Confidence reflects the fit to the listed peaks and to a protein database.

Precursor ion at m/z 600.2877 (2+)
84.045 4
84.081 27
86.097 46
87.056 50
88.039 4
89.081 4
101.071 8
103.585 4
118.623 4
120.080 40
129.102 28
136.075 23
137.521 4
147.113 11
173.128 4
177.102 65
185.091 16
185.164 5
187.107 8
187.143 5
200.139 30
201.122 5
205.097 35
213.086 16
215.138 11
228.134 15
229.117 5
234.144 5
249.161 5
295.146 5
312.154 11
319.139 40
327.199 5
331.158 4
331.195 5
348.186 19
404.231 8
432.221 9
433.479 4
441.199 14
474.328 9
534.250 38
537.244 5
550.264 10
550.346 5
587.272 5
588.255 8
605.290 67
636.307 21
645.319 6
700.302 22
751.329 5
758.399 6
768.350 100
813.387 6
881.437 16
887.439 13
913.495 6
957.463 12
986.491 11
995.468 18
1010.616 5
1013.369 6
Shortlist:
- GFNLYAGENSK (prob. 0.99)
Formula: C53H78N14O18 | Cleavages seen: 8 of 10 | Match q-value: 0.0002 | Measured neutral mass: 1198.561 Da | Stretches of unproven order: G1-F2, G7-E8
Peaks accounted for: 147.113 = y1+; 234.144 = y2+; 348.186 = y3+; 534.250 = y5+; 605.290 = y6+; 768.350 = y7+; 881.437 = y8+; 995.468 = y9+; 205.097 = b2+; 319.139 = b3+; 432.221 = b4+; 129.102 = y1-H2O+; 331.158 = y3-NH3+; 587.272 = y6-H2O+; 588.255 = y6-NH3+; 751.329 = y7-NH3+; 177.102 = a2+; 404.231 = a4+; 200.139 = int. NL-CO; 228.134 = int. NL; 84.045 = imm E-H2O; 84.081 = imm K-NH3; 86.097 = imm L/I; 87.056 = imm N; 120.080 = imm F; 136.075 = imm Y

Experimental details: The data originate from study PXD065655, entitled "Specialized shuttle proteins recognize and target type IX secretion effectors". The analysed material came from Flavobacterium johnsoniae. Peptides were produced with trypsin as the protease. The experiment used Q Exactive Plus as its mass spectrometer. Charge deconvolution was applied to those fragments whose charge was readable.